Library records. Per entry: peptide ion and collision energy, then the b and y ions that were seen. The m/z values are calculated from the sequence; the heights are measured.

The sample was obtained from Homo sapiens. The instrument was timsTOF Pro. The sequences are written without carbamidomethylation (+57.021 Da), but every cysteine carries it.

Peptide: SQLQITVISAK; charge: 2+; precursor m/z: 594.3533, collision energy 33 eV
216.098	73	b2
305.182	100	y3
329.182	54	b3
418.266	37	y4
517.334	46	y5
618.382	57	y6
731.466	57	y7
859.525	92	y8
972.609	47	y9

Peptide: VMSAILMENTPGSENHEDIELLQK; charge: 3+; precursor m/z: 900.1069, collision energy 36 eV
231.116	65	b2
389.185	70	b4
502.269	54	b5
615.353	56	b6
743.466	44	y6
746.394	56	b7
804.897	69	y14(2+)
855.421	80	y15(2+)
875.437	50	b8
912.442	82	y16(2+)
976.963	100	y17(2+)
1042.484	52	y18(2+)
1090.527	56	b10
1099.026	51	y19(2+)
1099.491	80	b20(2+)
1124.595	6	y9
1234.602	85	y22(2+)

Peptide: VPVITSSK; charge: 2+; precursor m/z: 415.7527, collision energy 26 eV
234.145	27	y2
321.177	100	y3
422.225	77	y4
535.309	62	y5
634.377	57	y6
731.430	71	y7

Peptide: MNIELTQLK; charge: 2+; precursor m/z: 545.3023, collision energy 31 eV
246.091	76	b2
260.197	36	y2
359.175	34	b3
388.255	40	y3
488.217	32	b4
489.303	36	y4
602.387	99	y5
702.349	37	b6
731.430	100	y6
830.408	36	b7
844.514	48	y7
943.492	18	b8
958.557	83	y8

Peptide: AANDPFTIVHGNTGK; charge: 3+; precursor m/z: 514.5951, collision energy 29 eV
204.134	38	y2
305.182	25	y3
419.225	17	y4
463.756	30	y9(2+)
469.204	10	b5
476.246	24	y5
585.817	46	y11(2+)
613.305	28	y6
643.330	36	y12(2+)
700.352	17	y13(2+)
712.374	100	y7
825.458	6	y8
926.505	26	y9
1073.574	27	y10
1170.627	4	y11